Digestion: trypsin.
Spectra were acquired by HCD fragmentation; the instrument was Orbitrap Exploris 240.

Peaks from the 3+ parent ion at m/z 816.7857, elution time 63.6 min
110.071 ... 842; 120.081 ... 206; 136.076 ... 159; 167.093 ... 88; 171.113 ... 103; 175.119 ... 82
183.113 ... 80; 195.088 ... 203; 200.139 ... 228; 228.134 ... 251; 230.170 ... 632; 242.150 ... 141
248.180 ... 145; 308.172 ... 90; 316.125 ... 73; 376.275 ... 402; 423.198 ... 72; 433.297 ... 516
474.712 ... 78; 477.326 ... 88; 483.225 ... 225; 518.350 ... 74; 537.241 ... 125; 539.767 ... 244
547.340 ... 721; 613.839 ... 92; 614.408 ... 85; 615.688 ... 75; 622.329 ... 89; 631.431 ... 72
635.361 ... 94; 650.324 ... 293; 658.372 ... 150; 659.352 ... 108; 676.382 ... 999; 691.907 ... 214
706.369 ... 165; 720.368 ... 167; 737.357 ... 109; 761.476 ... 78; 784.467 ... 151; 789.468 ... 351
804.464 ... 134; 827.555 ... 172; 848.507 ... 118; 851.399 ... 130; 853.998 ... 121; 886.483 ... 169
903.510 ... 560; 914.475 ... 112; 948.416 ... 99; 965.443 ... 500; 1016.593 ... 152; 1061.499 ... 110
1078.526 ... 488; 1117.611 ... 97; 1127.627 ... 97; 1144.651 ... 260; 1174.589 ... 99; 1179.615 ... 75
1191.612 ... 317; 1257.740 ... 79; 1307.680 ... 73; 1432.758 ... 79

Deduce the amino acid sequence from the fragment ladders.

The uncharged mass of the precursor at m/z 816.7857 (3+) is 2447.335 Da.

Starting from water plus a proton (19.018), the y series reads from the C-terminus:
y1 376.275: +357.257 = K(+229.16)
y2 433.297: +57.022 = G
y3 547.340: +114.043 = N
y4 676.382: +129.042 = E
y5 789.468: +113.086 = L/I
y6 903.510: +114.042 = N
y7 1016.593: +113.083 = L/I
y(n) 1144.651: +128.058 = possibly Q, or A + G (order not shown)
y(n) 1257.740: +113.089 = L/I
Gap from the last y ion to MH+: 1190.60 = a stretch that the mass alone does not identify

b ladder, starting at 1.007 for a proton, read from the N-terminus:
b2 195.088: +194.081 = possibly G + H (order not shown)
b3 308.172: +113.084 = L/I
b4 423.198: +115.026 = D
b5 537.241: +114.043 = N
b6 650.324: +113.083 = L/I
b7 737.357: +87.033 = S
b8 851.399: +114.042 = N
b9 965.443: +114.044 = N
b10 1078.526: +113.083 = L/I
b11 1191.612: +113.086 = L/I
b(n) 1432.758: +241.146 = possibly L/I + Q (order not shown)

These steps get as far as [194.081 Da]LDNLSNNLLL[128.058 Da]LNLENGK[+229.1629], leaving the gaps open. Mass does not tell L from I, so L stands for either.

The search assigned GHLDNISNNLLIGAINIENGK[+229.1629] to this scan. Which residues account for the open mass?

- GH: calculated 194.080, observed 194.081
- GA: calculated 128.059, observed 128.058
Its calculated mass is 2447.334 Da, and the precursor gives 2447.335.

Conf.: 0.99
Peak assignments:
- imm(H), 110.071
- a2, 167.093
- int. IG, 171.113
- b2, 195.088
- int. NI-CO, 200.139
- int. NI, 228.134
- cleaved tag, 230.170
- int. IGA, 242.150
- b3, 308.172
- int. SNN, 316.125
- y1, 376.275
- b4, 423.198
- y2, 433.297
- b9-NH3++, 474.712
- b9++, 483.225
- b5, 537.241
- b10++, 539.767
- y3, 547.340
- a6, 622.329
- b6, 650.324
- y4-H2O, 658.372
- y4-NH3, 659.352
- y4, 676.382
- b7, 737.357
- y5, 789.468
- b8, 851.399
- y6-NH3, 886.483
- y6, 903.510
- b9-NH3, 948.416
- b9, 965.443
- y7, 1016.593
- b10-NH3, 1061.499
- b10, 1078.526
- y19++, 1127.627
- y9, 1144.651
- b11-NH3, 1174.589
- b11, 1191.612
- y10, 1257.740
- b14, 1432.758